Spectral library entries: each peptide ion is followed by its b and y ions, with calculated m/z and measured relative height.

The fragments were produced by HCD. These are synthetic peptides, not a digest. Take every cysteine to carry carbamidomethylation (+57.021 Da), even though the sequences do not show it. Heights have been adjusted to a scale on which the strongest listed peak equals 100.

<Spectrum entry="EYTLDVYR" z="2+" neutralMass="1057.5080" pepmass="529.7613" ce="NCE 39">
<mz_array>175.119 293.113 333.184 338.182 394.161 437.251 552.278 665.362 766.409 929.473</mz_array>
<intensity_array>38 7 1 27 1 76 100 40 51 3</intensity_array>
<label>"y(1)" "b(2)" "y(5)++" "y(2)" "b(3)" "y(3)" "y(4)" "y(5)" "y(6)" "y(7)"</label>
</Spectrum>

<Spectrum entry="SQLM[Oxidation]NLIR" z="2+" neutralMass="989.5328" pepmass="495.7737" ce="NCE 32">
<mz_array>175.119 216.098 288.203 329.182 331.686 388.228 401.287 515.330 590.260 662.365 703.344 775.449</mz_array>
<intensity_array>50 100 25 14 3 9 12 49 2 56 2 90</intensity_array>
<label>"y(1)" "b(2)" "y(2)" "b(3)" "y(5)++" "y(6)++" "y(3)" "y(4)" "b(5)" "y(5)" "b(6)" "y(6)"</label>
</Spectrum>

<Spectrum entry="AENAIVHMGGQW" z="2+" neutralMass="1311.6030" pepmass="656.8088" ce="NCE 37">
<mz_array>201.087 205.097 315.130 386.167 499.251 578.239 598.320 715.298 735.378 814.366 866.419 927.451 980.462 998.488 1108.520 1112.531</mz_array>
<intensity_array>100 61 87 63 33 19 5 71 18 34 8 23 12 19 8 15</intensity_array>
<label>"b(2)" "y(1)" "b(3)" "b(4)" "b(5)" "y(5)" "b(6)" "y(6)" "b(7)" "y(7)" "b(8)" "y(8)" "b(10)" "y(9)" "b(11)" "y(10)"</label>
</Spectrum>

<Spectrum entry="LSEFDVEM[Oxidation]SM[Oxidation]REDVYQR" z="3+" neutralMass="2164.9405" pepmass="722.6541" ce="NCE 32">
<mz_array>175.119 201.123 330.166 466.241 565.309 600.277 673.795 680.336 738.316 787.851 845.364 918.898 983.419 996.422 1026.936</mz_array>
<intensity_array>43 67 30 10 62 21 24 7 62 53 93 100 68 13 85</intensity_array>
<label>"y(1)" "b(2)" "b(3)" "y(3)" "y(4)" "y(9)++" "y(10)++" "y(5)" "y(11)++" "y(12)++" "y(13)++" "y(14)++" "y(15)++" "b(16)++" "y(16)++"</label>
</Spectrum>

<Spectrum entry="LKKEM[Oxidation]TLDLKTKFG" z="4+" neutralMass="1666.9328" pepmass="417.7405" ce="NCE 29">
<mz_array>223.108 226.629 242.186 250.166 290.676 323.683 347.218 351.203 370.281 374.207 404.732 406.237 430.749 452.250 461.274 476.259 482.618 488.263 499.324 511.798 518.957 544.805 580.345 585.315 646.359 649.837 659.376 693.429 713.884 747.407 808.456 860.491 975.518</mz_array>
<intensity_array>9 1 11 1 12 1 100 8 1 3 2 1 2 44 3 10 2 43 2 2 27 1 25 1 2 2 1 2 3 3 4 1 3</intensity_array>
<label>"y(2)" "y(4)++" "b(2)" "b(4)++" "y(5)++" "b(5)++" "y(6)++" "y(3)" "b(3)" "b(6)++" "y(7)++" "b(10)+++" "b(7)++" "y(4)" "y(8)++" "y(12)+++" "b(12)+++" "b(8)++" "b(4)" "y(9)++" "y(13)+++" "b(9)++" "y(5)" "y(10)++" "b(5)" "y(11)++" "b(11)++" "y(6)" "y(12)++" "b(6)" "y(7)" "b(7)" "b(8)"</label>
</Spectrum>